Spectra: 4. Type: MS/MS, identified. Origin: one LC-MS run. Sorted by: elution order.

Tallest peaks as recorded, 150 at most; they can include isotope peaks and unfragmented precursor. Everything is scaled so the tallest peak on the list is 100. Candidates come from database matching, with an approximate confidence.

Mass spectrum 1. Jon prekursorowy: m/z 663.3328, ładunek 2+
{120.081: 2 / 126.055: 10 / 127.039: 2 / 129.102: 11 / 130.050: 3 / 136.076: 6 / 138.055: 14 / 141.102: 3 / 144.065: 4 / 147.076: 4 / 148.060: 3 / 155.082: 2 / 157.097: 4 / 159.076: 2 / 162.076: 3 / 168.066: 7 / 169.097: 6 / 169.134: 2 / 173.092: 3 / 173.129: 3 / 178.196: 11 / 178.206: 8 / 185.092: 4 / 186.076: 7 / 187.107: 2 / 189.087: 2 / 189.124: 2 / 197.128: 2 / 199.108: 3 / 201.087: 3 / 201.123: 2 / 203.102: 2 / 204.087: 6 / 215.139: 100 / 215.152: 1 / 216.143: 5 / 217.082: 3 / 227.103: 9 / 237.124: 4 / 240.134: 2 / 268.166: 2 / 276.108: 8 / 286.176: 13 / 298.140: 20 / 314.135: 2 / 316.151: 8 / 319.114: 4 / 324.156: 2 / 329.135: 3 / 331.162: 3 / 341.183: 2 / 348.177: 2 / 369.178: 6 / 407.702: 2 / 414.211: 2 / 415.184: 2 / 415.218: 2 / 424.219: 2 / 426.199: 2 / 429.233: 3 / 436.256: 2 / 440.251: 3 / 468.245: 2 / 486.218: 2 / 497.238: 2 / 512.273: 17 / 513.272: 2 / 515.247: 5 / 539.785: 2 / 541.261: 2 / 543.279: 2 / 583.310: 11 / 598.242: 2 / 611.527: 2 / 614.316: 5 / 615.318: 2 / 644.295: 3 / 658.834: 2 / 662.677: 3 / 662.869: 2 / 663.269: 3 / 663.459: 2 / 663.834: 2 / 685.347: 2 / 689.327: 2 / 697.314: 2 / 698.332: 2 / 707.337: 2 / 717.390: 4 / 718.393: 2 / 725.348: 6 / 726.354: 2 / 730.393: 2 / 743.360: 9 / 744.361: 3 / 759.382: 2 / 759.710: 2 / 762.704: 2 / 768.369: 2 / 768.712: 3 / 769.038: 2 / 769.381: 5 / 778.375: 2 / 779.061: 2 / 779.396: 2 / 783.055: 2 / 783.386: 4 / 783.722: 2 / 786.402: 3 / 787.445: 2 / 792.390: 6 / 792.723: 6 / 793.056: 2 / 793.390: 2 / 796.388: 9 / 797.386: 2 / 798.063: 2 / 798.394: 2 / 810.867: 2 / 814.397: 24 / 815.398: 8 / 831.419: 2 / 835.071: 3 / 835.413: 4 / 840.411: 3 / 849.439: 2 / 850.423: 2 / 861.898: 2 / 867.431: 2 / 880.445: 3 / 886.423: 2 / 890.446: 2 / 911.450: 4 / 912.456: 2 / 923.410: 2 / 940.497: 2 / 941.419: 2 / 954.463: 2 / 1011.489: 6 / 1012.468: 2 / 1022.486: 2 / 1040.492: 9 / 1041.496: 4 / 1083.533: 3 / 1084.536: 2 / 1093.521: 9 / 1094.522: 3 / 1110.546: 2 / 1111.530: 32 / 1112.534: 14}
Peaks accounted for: 215.139 -> y2, 286.176 -> y3, 512.273 -> y5, 583.310 -> y6, 201.087 -> b2, 515.247 -> b5, 644.295 -> b6, 743.360 -> b7, 814.397 -> b8, 407.702 -> b8(2+), 911.450 -> b9, 1040.492 -> b10, 1111.530 -> b11, 197.128 -> y2-H2O, 268.166 -> y3-H2O, 426.199 -> b4-H2O, 497.238 -> b5-H2O, 314.135 -> b6-NH3(2+), 725.348 -> b7-H2O, 796.388 -> b8-H2O, 1022.486 -> b10-H2O, 1093.521 -> b11-H2O, 173.092 -> a2, 786.402 -> a8, 1083.533 -> a11, 141.102 -> int AP-CO, 169.097 -> int AP, 199.108 -> int PE-CO, 227.103 -> int PE, 298.140 -> int APE, 369.178 -> int APEA, 415.184 -> int DAEV, 216.143 -> y2+i, 513.272 -> y5+i, 726.354 -> b7-H2O+i, 744.361 -> b7+i, 797.386 -> b8-H2O+i, 798.394 -> b8-H2O+2i, 815.398 -> b8+i, 912.456 -> b9+i, 1041.496 -> b10+i, 1084.536 -> a11+i, 1094.522 -> b11-H2O+i, 1112.534 -> b11+i
Top candidate: EAKDAEVAPEAPV, 99%
Modifications: none
Calculated mass: 1324.6511 Da
Mass error: -0.0 ppm
Residues the ladder does not order: E1-A2, K3-A5, P12-V13

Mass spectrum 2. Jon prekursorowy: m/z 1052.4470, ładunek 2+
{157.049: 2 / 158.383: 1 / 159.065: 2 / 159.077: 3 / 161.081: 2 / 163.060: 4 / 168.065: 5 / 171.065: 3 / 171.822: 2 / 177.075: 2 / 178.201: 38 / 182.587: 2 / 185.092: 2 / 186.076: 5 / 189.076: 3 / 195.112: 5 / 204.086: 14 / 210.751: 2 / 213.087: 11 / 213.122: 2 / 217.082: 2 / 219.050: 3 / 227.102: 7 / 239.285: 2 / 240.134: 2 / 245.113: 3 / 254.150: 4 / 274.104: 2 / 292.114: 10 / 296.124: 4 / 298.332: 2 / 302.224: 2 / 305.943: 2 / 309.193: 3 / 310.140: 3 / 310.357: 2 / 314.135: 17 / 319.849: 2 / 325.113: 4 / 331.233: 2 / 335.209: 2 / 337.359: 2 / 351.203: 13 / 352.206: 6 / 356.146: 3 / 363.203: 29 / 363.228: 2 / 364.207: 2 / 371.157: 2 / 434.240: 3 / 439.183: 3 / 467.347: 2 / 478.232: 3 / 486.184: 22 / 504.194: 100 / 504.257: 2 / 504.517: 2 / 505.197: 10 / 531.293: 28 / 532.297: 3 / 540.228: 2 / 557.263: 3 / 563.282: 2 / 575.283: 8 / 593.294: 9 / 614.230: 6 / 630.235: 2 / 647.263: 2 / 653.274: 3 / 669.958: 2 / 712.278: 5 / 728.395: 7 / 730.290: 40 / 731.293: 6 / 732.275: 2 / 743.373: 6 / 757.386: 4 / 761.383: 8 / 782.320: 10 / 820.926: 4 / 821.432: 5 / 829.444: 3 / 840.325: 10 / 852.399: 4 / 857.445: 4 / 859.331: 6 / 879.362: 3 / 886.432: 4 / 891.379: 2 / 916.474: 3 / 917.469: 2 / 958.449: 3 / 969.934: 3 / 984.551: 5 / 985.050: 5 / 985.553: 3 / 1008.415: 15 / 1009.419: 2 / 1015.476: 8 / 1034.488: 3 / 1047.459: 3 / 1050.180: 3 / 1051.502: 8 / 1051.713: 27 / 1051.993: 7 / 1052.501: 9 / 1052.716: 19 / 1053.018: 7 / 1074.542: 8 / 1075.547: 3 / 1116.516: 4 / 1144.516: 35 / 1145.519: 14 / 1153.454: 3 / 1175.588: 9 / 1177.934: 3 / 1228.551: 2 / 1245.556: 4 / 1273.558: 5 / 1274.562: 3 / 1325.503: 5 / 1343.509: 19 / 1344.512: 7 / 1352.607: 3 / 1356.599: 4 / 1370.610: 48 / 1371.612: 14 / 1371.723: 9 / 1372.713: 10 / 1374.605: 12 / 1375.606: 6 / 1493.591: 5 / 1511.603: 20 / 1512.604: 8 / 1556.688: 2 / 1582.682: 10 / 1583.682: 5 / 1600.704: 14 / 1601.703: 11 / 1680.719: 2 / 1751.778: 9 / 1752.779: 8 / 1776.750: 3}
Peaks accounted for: 292.114 -> y3, 504.194 -> y5, 730.290 -> y7, 859.331 -> y8, 1343.509 -> y12, 1511.603 -> y14, 1776.750 -> y17, 593.294 -> b6, 761.383 -> b8, 1116.516 -> b11, 1245.556 -> b12, 1374.605 -> b13, 1600.704 -> b15, 274.104 -> y3-H2O, 486.184 -> y5-H2O, 712.278 -> y7-H2O, 1325.503 -> y12-H2O, 1493.591 -> y14-H2O, 213.087 -> b2-H2O, 310.140 -> b3-H2O, 575.283 -> b6-H2O, 743.373 -> b8-H2O, 1356.599 -> b13-H2O, 1582.682 -> b15-H2O, 240.134 -> int APA, 296.124 -> int PDT-H2O, 314.135 -> int PDT, 356.146 -> int PEE, 363.203 -> int PPPA, 371.157 -> int PDTG, 434.240 -> int PPAPA, 439.183 -> int PEPD, 531.293 -> int PPPAPA, 540.228 -> int PEPDT, 563.282 -> int PAPAPE, 614.230 -> int PEEEE, 653.274 -> int PAPEEE, 364.207 -> int PPPA+i, 505.197 -> y5+i, 532.297 -> int PPPAPA+i, 731.293 -> y7+i, 1344.512 -> y12+i, 1512.604 -> y14+i, 1583.682 -> b15-H2O+i
Top candidate: ETPPPAPAPEEEEPEPDTGD, 90%
Modifications: none
Calculated mass: 2102.8804 Da
Mass error: -0.5 ppm
Residues the ladder does not order: E1-P3, P4-A6, P7-A8, P9-E11, P14-E15, P16-D17, T18-D20
Further peaks fit a co-eluting peptide: ESSAENNPVTGTSTPEGNALK [z=2] - 217.082 -> b2, 331.233 -> y3, 728.395 -> y7, 732.275 -> b7, 829.444 -> y8, 916.474 -> y9, 1074.542 -> y11, 1175.588 -> y12, 1375.606 -> b14, 1601.703 -> b16

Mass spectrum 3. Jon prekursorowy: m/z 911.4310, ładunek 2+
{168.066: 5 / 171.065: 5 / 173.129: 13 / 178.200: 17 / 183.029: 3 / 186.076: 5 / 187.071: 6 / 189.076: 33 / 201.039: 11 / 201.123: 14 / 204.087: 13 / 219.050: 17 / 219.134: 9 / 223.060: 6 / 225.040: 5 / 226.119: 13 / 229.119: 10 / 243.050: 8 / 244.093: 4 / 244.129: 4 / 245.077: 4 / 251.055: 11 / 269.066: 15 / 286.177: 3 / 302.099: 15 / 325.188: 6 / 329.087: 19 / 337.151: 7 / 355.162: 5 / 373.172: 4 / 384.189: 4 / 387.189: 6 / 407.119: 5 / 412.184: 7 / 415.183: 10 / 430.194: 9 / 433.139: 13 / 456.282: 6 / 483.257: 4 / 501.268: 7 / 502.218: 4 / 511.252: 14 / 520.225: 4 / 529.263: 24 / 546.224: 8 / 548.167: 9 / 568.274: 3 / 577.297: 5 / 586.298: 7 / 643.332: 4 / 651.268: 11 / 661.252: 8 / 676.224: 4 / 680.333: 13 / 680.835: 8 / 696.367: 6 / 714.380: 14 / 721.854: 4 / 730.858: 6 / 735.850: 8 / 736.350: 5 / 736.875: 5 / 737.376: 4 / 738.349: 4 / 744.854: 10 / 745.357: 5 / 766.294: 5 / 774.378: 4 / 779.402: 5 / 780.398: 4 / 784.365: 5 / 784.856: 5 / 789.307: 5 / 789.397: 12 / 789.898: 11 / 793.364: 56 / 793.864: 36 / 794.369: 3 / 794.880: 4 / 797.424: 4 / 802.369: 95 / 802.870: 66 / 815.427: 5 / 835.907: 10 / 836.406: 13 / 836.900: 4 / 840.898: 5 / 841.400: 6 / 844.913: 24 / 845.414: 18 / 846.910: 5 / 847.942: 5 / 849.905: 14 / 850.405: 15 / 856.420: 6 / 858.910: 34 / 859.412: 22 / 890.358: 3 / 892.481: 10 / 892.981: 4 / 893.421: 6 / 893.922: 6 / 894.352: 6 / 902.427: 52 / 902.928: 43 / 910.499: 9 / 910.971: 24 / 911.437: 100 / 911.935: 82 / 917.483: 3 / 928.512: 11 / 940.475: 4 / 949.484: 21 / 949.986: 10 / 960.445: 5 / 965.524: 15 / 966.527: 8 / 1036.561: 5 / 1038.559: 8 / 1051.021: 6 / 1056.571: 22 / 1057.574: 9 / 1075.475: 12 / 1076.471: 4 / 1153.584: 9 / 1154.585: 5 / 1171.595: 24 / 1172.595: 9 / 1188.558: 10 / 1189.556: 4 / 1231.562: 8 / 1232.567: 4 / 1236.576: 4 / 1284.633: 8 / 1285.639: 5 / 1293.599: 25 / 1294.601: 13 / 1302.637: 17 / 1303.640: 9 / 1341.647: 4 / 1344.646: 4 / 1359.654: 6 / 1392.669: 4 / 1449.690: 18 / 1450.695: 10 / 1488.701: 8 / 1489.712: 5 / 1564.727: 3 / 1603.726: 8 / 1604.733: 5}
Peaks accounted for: 219.134 -> y2, 520.225 -> y5, 651.268 -> y6, 766.294 -> y7, 894.352 -> y8, 1236.576 -> y11, 1293.599 -> y12, 1392.669 -> y13, 1449.690 -> y14, 789.397 -> y15(2+), 846.910 -> y16(2+), 245.077 -> b2, 373.172 -> b3, 430.194 -> b4, 529.263 -> b5, 714.380 -> b7, 815.427 -> b8, 928.512 -> b9, 1056.571 -> b10, 1171.595 -> b11, 586.298 -> b11(2+), 1302.637 -> b12, 1359.654 -> b13, 680.333 -> b13(2+), 1488.701 -> b14, 744.854 -> b14(2+), 1603.726 -> b15, 802.369 -> b15(2+), 858.910 -> b16(2+), 201.123 -> y2-H2O, 502.218 -> y5-H2O, 355.162 -> b3-H2O, 412.184 -> b4-H2O, 511.252 -> b5-H2O, 568.274 -> b6-H2O, 696.367 -> b7-H2O, 1038.559 -> b10-H2O, 1153.584 -> b11-H2O, 577.297 -> b11-H2O(2+), 1284.633 -> b12-H2O, 1341.647 -> b13-H2O, 735.850 -> b14-H2O(2+), 793.364 -> b15-H2O(2+), 849.905 -> b16-H2O(2+), 501.268 -> a5, 902.427 -> prec-H2O(2+), 911.437 -> prec(2+), 187.071 -> int GE, 229.119 -> int DL, 244.093 -> int QD, 244.129 -> int DK, 302.099 -> int GED, 415.183 -> int GEDL, 433.139 -> int DMGE, 680.835 -> b13(2+)+i, 736.350 -> b14-H2O(2+)+i, 745.357 -> b14(2+)+i, 789.898 -> y15(2+)+i, 793.864 -> b15-H2O(2+)+i, 794.369 -> b15-H2O(2+)+2i, 802.870 -> b15(2+)+i, 850.405 -> b16-H2O(2+)+i, 859.412 -> b16(2+)+i, 902.928 -> prec-H2O(2+)+i, 911.935 -> prec(2+)+i, 1057.574 -> b10+i, 1154.585 -> b11-H2O+i, 1172.595 -> b11+i, 1285.639 -> b12-H2O+i, 1294.601 -> y12+i, 1303.640 -> b12+i, 1450.695 -> y14+i, 1489.712 -> b14+i, 1604.733 -> b15+i
Top candidate: EDKGVGKTLQDMGEDLS, 99%
Modifications: none
Calculated mass: 1820.8462 Da
Mass error: +0.7 ppm
Residues the ladder does not order: none

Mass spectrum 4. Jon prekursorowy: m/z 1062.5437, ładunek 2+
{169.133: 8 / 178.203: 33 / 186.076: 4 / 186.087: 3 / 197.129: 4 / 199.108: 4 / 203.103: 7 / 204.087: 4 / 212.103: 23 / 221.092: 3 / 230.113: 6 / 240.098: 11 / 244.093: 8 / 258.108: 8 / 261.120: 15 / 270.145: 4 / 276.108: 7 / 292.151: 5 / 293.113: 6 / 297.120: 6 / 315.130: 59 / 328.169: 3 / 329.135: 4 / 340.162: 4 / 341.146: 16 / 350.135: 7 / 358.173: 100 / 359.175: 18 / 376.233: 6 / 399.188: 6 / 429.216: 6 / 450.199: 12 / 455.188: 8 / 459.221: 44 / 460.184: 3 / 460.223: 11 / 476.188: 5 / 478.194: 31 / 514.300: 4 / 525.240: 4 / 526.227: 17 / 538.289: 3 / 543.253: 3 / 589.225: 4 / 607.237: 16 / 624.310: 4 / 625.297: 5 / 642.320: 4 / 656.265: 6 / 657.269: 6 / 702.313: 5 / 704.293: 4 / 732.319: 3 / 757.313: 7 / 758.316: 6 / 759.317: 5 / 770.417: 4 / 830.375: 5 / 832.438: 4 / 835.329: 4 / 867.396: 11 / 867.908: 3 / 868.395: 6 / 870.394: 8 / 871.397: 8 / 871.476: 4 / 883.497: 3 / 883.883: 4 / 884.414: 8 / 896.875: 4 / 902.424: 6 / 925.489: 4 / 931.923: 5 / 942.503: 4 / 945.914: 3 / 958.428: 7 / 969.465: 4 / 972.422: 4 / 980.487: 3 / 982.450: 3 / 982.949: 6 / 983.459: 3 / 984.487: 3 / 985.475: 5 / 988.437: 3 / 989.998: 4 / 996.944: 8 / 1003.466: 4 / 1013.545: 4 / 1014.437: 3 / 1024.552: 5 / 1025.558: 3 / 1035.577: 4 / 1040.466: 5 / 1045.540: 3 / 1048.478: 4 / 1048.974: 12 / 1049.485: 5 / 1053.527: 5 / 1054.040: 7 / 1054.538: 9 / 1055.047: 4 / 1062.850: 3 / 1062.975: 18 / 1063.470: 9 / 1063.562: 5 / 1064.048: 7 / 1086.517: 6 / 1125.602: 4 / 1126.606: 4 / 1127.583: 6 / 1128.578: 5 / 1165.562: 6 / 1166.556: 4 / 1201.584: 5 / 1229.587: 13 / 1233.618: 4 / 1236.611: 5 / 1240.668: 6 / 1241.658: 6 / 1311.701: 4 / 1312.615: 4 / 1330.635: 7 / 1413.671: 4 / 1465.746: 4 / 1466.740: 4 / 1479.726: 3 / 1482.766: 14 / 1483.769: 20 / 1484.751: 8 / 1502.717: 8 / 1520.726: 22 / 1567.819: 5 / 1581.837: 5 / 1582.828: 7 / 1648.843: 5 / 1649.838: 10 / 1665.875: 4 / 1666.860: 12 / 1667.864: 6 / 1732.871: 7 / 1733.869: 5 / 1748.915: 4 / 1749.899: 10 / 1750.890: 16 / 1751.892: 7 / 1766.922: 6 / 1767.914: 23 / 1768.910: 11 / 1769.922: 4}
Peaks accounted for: 261.120 -> y2, 459.221 -> y4, 871.476 -> y8, 942.503 -> y9, 1013.545 -> y10, 1127.583 -> y11, 1240.668 -> y12, 1311.701 -> y13, 1482.766 -> y15, 1581.837 -> y16, 230.113 -> b2, 358.173 -> b3, 543.253 -> b5, 642.320 -> b6, 884.414 -> b9, 1665.875 -> b17, 1766.922 -> b18, 244.093 -> y2-NH3, 1465.746 -> y15-NH3, 989.998 -> y20-NH3(2+), 212.103 -> b2-H2O, 340.162 -> b3-H2O, 341.146 -> b3-NH3, 455.188 -> b4-NH3, 525.240 -> b5-H2O, 526.227 -> b5-NH3, 624.310 -> b6-H2O, 625.297 -> b6-NH3, 867.396 -> b9-NH3, 980.487 -> b10-NH3, 1165.562 -> b12-NH3, 1236.611 -> b13-NH3, 1648.843 -> b17-NH3, 1748.915 -> b18-H2O, 1749.899 -> b18-NH3, 1053.527 -> prec-H2O(2+), 1054.040 -> prec-NH3(2+), 186.087 -> int NA, 199.108 -> int TP, 359.175 -> b3+i, 460.223 -> y4+i, 868.395 -> b9-NH3+i, 1054.538 -> prec-NH3(2+)+i, 1055.047 -> prec-NH3(2+)+2i, 1128.578 -> y11+i, 1166.556 -> b12-NH3+i, 1466.740 -> y15-NH3+i, 1483.769 -> y15+i, 1582.828 -> y16+i, 1649.838 -> b17-NH3+i, 1750.890 -> b18-NH3+i, 1751.892 -> b18-NH3+2i
Top candidate: QTQNAVGNALNAAKNAVTPNQ, 99%
Modifications: none
Calculated mass: 2123.0719 Da
Mass error: +0.4 ppm
Residues the ladder does not order: Q1-T2, N4-A5, G7-N8, K14-V17, N20-Q21

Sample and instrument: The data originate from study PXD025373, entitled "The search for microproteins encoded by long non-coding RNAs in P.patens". Origin (species): Physcomitrium patens. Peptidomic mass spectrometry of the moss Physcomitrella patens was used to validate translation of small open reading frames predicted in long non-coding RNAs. Sample conditions: material: gametophore; extract: endogenous peptides. No protease digestion was performed before the peptides were measured. Fragmentation: HCD; instrument: Q Exactive HF.